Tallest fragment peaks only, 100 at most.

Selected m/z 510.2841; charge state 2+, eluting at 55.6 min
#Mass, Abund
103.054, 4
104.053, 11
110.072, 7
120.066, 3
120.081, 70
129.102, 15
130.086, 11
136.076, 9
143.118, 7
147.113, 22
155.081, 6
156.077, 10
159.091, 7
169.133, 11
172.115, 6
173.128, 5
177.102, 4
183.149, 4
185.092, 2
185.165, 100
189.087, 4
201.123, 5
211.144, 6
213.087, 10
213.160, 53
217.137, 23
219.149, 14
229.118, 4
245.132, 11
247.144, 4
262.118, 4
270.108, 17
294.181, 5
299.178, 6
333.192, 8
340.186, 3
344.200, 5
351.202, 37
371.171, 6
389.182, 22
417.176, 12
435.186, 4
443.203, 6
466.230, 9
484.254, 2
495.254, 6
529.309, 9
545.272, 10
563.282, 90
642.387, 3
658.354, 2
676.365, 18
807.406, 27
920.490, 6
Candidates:
1. VLMLPDGFK (0.99)
Modified residues: none
Theoretical neutral mass: 1018.5521 Da
Matched intensity: 76%
Bond coverage: 8 of 8
Precursor neutral mass: 1018.554 Da
Cleavage: one end was not made by the enzyme
Ions assigned:
Imm-M 104.053
Imm-F 120.081
y1-H2O 129.102
y1-NH3 130.086
y1 147.113
internal LP-CO 183.149
internal PD-CO 185.092
a2 185.165
internal LP 211.144
internal PD 213.087
b2 213.160
internal LM-CO 217.137
internal LM 245.132
internal PDG 270.108
y2 294.181
y3-H2O 333.192
b3 344.200
y3 351.202
internal PDGF 417.176
y4 466.230
y5-H2O 545.272
y5 563.282
y6-H2O 658.354
y6 676.365
y7 807.406
y8 920.490

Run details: The sample was obtained from Synechococcus elongatus PCC 7942 = FACHB-805. Sample details: strain: PCC 7942; material: isolated thylakoid membranes; genotype: wild type; medium: BG11; treatment: growth light (40 µmol photons m-2 s-1); time: 14 days. Protease: trypsin. The data come from Q Exactive.